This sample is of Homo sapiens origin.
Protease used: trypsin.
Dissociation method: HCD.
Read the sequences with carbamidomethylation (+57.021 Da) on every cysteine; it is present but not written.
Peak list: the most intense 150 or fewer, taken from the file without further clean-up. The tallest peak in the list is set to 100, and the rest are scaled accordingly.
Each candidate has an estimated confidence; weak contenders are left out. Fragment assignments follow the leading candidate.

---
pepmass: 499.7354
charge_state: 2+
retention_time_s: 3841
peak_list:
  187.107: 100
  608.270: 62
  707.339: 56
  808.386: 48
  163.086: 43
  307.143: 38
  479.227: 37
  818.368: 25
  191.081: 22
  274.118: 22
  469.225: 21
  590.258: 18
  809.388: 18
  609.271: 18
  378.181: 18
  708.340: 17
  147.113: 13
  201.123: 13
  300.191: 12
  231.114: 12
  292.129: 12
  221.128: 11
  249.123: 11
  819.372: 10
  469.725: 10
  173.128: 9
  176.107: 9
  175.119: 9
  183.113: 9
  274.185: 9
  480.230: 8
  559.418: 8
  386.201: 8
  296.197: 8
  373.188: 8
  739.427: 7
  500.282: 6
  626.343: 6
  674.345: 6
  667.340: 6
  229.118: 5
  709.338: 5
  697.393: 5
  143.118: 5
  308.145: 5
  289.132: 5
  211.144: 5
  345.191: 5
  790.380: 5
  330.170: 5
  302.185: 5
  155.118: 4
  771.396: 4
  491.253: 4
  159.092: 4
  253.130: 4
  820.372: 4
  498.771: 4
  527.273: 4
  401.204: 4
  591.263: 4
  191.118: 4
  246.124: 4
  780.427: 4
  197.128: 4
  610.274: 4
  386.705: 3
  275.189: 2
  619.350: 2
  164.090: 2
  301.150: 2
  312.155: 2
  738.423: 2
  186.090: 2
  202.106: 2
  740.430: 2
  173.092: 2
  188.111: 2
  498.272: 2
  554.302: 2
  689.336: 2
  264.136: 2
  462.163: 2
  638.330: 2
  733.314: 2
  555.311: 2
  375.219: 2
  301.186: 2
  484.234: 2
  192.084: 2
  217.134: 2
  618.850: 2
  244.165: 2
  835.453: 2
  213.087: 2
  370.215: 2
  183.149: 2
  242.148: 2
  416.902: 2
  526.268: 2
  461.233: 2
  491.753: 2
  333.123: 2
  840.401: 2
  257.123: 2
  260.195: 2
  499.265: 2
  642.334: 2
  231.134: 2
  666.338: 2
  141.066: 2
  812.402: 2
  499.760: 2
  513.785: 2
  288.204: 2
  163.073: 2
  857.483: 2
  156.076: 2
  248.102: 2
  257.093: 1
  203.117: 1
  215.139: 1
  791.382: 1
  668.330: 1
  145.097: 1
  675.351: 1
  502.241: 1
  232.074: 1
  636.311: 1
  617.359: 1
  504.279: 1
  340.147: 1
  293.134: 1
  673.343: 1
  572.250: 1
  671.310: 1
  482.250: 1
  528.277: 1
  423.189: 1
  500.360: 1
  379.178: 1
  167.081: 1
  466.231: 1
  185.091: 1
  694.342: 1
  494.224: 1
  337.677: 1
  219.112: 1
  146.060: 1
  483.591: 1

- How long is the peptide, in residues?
  Length: 8 residues.

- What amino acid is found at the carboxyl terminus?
  Lysine [K].

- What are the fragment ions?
  147.113 → y1 +K
307.143 → y2 +C
378.181 → y3 +A
479.227 → y4 +T
608.270 → y5 +E
707.339 → y6 +V
808.386 → y7 +T
191.081 → b1 +(carb)-F
292.129 → b2 +T
289.132 → y2-H2O
231.114 → y4-H2O 2+
590.258 → y5-H2O
790.380 → y7-H2O
274.118 → b2-H2O
373.188 → b3-H2O
163.086 → a1
264.136 → a2
145.097 → internal TA-CO
173.092 → internal TA
173.128 → internal TV-CO
183.113 → internal TV-H2O
201.123 → internal TV
229.118 → internal VE
232.074 → internal AC
333.123 → internal TAC
401.204 → internal VETA
462.163 → internal ETAC
164.090 → a1 M+1
192.084 → b1 M+1
293.134 → b2 M+1
308.145 → y2 M+1
480.230 → y4 M+1
591.263 → y5-H2O M+1
609.271 → y5 M+1
610.274 → y5 M+2
708.340 → y6 M+1
709.338 → y6 M+2
791.382 → y7-H2O M+1
809.388 → y7 M+1

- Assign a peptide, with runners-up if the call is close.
  (carb)-FTVETACK (99%)

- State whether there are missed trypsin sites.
  No, none.

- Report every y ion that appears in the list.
  y1, y2, y3, y4, y5, y6 and y7.

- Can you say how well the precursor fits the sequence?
  Theory gives m/z 499.7342; the error is then +2.4 ppm.